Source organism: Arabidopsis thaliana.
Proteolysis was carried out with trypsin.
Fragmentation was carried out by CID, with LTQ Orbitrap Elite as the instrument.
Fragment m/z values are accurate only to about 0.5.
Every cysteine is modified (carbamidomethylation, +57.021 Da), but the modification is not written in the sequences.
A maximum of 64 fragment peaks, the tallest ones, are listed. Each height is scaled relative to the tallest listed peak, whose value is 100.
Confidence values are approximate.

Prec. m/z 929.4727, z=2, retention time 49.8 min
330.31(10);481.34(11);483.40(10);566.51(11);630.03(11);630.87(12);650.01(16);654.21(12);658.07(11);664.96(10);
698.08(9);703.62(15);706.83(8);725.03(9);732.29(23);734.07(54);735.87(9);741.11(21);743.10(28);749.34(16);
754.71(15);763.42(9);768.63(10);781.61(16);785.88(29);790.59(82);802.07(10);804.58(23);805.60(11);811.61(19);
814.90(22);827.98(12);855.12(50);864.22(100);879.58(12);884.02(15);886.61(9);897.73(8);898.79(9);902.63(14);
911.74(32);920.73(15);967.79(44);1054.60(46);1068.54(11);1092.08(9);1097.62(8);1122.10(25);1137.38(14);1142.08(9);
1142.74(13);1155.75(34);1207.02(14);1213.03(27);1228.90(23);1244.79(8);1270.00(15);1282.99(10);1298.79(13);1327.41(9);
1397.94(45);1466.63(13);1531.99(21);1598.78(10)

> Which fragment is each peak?
| m/z | ion |
|---|---|
| 703.62 | y8 |
| 804.58 | y9 +T |
| 1228.90 | y13 |
| 1531.99 | y16 +GVM[+15.9949] |
| 802.07 | y17²⁺ +A |
| 483.40 | b6 |
| 967.79 | b10 |
| 1054.60 | b11 +S |
| 1155.75 | b12 +T |
| 1213.03 | b13 +G |
| 1270.00 | b14 +G |
| 1397.94 | b16 +GA |
| 864.22 | b19²⁺ +SLE |
| 920.73 | parent-H2O²⁺ |
| 805.60 | y9 13C |

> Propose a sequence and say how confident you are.
1) VGVAGVM[+15.9949]SHISTGGGASLEL, firm

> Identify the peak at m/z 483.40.
m/z 483.40 is b6: the first 6 residues (VGVAGV), charge 1+.

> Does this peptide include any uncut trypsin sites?
The peptide contains none.

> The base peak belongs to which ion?
The ion observed at m/z 864.22 is b19²⁺. It represents the first 19 residues (VGVAGVMSHISTGGGASLE), charge 2+.